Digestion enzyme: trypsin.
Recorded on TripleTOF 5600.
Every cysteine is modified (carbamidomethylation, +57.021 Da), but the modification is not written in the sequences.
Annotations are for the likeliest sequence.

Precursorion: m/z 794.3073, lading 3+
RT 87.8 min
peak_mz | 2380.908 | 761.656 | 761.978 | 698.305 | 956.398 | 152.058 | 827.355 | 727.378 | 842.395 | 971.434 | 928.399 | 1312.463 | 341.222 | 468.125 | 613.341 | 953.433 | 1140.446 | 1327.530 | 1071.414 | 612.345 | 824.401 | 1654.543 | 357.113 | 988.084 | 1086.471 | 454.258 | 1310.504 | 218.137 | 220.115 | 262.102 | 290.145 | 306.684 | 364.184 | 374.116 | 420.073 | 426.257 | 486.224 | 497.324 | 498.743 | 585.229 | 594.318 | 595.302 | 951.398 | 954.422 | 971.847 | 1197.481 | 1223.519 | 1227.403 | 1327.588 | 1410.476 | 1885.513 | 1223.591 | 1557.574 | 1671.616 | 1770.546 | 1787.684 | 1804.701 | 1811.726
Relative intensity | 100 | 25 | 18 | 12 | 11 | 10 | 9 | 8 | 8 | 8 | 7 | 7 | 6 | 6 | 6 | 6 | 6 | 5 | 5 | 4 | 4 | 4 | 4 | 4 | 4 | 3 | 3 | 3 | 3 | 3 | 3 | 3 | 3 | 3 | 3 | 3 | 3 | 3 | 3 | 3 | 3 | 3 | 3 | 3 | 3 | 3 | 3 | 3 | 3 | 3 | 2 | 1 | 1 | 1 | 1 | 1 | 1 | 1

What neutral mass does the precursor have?
Result 2379.900 Da; calc: (m/z − 1.00728) × 3.

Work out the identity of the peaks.
341.22 = y_3, 364.18 = y_6 2+, 486.22 = y_8 2+, 497.32 = y_4, 612.35 = y_5, 698.31 = b_6, 727.38 = y_6, 761.66 = prec-H3PO4 3+, 824.40 = y_7-H2O, 827.36 = b_7, 842.40 = y_7, 928.40 = a_8, 953.43 = y_8-H2O, 954.42 = y_8-NH3, 956.40 = b_8, 971.43 = y_8, 971.85 = b_17-H3PO4 2+, 1071.41 = b_9, 1086.47 = y_9, 1140.45 = b_10-H3PO4, 1197.48 = b_11-H3PO4, 1310.50 = y_11, 1327.53 = y_12-H3PO4, 1410.48 = b_12, 1654.54 = b_14, 1671.62 = b_15-H3PO4, 2380.91 = prec

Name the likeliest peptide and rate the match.
RAPEEDEEDS(ph)GDEDDDRPPK
Est. probability: 99%

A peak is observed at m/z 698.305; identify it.
Ion b_6 is the peak at m/z 698.305: the first 6 residues (RAPEED), charge 1+.